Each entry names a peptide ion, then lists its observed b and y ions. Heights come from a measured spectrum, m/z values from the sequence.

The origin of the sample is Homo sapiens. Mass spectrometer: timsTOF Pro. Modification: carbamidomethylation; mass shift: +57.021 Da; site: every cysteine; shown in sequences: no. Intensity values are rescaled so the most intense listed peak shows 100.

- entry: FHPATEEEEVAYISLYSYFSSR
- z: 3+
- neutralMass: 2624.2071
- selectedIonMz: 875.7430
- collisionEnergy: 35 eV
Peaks
262.15 33 <y2>
349.18 39 <y3>
453.22 49 <b4>
496.25 61 <y4>
511.75 46 <y8 2+>
535.72 38 <b9 2+>
555.27 85 <y9 2+>
585.26 46 <b10 2+>
620.78 50 <b11 2+>
659.31 35 <y5>
693.34 13 <y11 2+>
702.31 53 <b12 2+>
746.35 100 <y6>
758.85 50 <b13 2+>
802.37 54 <b14 2+>
909.41 48 <y7>
940.44 67 <b16 2+>
941.40 21 <b8>
1022.49 46 <y8>
1070.44 47 <b9>
1109.53 28 <y9>
1169.51 19 <b10>
1240.55 37 <b11>

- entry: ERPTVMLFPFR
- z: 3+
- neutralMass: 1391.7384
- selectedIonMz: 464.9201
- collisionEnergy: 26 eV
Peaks
322.19 75 <y2>
419.24 100 <y3>
484.25 45 <b4>
566.31 93 <y4>
583.32 72 <b5>
679.39 45 <y5>
714.36 58 <b6>
810.43 42 <y6>
827.44 34 <b7>
974.51 40 <b8>

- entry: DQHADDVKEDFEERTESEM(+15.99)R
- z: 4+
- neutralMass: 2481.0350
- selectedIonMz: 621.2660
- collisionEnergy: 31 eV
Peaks
322.15 35 <y2>
381.15 36 <b3>
452.19 28 <b4>
455.21 18 <b8 2+>
519.73 42 <b9 2+>
527.24 51 <y8 2+>
538.23 64 <y4>
567.22 32 <b5>
577.24 37 <b10 2+>
591.76 32 <y9 2+>
665.29 26 <y10 2+>
667.27 16 <y5>
682.24 77 <b6>
715.30 22 <b12 2+>
722.80 69 <y11 2+>
768.32 37 <y6>
779.82 31 <b13 2+>
781.31 26 <b7>
787.33 100 <y12 2+>
851.37 83 <y13 2+>
900.91 28 <y14 2+>
909.41 20 <b8>
958.42 39 <y15 2+>
1038.45 20 <b9>
1051.45 33 <y17 2+>

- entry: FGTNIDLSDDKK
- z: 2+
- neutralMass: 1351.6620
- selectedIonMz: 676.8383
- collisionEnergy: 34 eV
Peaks
205.10 63 <b2>
275.21 69 <y2>
306.14 100 <b3>
390.23 42 <y3>
420.19 62 <b4>
505.26 57 <y4>
533.27 45 <b5>
592.29 50 <y5>
648.30 41 <b6>
705.38 64 <y6>
761.38 25 <b7>
820.40 98 <y7>
933.49 53 <y8>
1047.53 48 <y9>
1078.47 35 <b10>
1205.60 51 <y11>

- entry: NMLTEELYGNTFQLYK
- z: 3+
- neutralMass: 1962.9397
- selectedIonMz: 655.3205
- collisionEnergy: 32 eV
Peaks
310.18 49 <y2>
359.17 79 <b3>
423.26 79 <y3>
551.32 100 <y4>
589.27 61 <b5>
698.39 36 <y5>
718.31 70 <b6>
799.43 34 <y6>
803.39 46 <y13 2+>
913.48 16 <y7>
970.50 9 <y8>
994.46 51 <b8>
1133.56 32 <y9>